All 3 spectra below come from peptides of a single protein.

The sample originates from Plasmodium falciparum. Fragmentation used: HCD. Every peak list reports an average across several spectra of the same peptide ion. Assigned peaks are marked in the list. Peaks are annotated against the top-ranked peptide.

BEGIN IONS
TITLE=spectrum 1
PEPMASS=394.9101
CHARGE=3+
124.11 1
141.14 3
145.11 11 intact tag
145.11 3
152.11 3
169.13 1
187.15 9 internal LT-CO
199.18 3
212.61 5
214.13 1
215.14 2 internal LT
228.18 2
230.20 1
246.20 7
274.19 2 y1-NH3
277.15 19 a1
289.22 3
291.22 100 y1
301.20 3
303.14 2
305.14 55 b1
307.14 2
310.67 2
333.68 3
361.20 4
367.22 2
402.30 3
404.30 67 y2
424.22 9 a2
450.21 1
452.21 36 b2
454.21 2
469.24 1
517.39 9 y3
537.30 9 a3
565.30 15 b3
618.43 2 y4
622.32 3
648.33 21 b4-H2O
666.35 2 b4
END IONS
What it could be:
1) (itraq4)-C(cam)FLTLLK(itraq4), 99%

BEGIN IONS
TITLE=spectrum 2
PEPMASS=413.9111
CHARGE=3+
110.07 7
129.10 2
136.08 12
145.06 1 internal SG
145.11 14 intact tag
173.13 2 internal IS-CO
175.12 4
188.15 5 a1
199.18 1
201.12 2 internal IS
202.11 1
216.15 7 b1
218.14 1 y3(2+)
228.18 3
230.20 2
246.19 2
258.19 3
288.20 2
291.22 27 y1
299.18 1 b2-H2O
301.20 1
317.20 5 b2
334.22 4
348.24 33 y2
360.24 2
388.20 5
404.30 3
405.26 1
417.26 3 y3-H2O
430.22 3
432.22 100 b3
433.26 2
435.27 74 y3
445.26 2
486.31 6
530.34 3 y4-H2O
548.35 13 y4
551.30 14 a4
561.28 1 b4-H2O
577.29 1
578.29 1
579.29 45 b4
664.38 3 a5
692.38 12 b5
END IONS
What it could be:
1) (itraq4)-ATDFLISGK(itraq4), 99%

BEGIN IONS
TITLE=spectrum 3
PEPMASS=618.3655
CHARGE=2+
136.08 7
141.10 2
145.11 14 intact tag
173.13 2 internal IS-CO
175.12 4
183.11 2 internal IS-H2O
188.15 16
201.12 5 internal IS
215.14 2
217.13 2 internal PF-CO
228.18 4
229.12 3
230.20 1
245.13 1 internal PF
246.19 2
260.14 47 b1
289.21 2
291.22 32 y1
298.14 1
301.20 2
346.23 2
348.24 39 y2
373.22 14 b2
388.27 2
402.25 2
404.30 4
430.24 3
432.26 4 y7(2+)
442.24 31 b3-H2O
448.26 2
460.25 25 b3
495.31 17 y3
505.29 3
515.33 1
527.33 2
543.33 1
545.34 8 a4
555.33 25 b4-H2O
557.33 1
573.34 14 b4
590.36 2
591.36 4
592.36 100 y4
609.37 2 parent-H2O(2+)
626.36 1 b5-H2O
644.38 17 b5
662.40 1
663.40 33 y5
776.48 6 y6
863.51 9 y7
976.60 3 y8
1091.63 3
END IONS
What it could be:
1) (itraq4)-DISLAPFGK(itraq4), 99%

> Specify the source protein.
Adenosylhomocysteinase (PFE1050w, P50250).

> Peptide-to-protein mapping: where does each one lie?
DISLAPFGK (10-18), CFLTLLK (171-177), ATDFLISGK (250-258).

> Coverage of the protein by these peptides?
Out of 479 residues, 25; that is 5%.